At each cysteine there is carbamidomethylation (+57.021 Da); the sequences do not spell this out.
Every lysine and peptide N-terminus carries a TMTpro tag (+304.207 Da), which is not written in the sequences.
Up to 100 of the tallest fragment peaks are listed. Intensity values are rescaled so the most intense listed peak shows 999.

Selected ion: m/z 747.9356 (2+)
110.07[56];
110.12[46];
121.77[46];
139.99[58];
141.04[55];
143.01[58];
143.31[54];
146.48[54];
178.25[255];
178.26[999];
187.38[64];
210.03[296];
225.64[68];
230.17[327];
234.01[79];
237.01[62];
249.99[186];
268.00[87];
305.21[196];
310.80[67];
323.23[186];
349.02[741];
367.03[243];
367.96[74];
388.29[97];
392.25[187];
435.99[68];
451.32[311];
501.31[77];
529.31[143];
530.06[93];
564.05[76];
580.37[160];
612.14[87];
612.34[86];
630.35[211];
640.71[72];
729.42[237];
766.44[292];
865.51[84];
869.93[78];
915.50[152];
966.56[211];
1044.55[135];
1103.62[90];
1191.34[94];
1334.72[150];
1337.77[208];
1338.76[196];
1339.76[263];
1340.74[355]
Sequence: SHTVWEK [very high, 99%]
Molecular formula: C56[13C]14H109N13[15N]4O18
Precursor error: +5.3 ppm
Backbone bonds with an ion: 6 of 6
Source protein: Myomesin-1 (Myom1, Q62234)
Position in protein: 266-272
Taxon: Mus musculus
Annotation: Imm-H 110.07, whole tag 305.21, b1 392.25, y1 451.32, a2 501.31, b2 529.31, y2 580.37, b3-18 612.34, b3 630.35, b4 729.42, y3 766.44, y4 865.51, b5 915.50, y5 966.56, b6 1044.55, y6 1103.62

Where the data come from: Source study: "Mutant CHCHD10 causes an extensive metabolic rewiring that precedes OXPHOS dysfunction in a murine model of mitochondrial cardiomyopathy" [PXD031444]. The sample analysed here came from Mus musculus. Sample conditions: material: heart. Protease for the digest: trypsin. Spectra were recorded on Orbitrap Fusion Lumos using HCD fragmentation.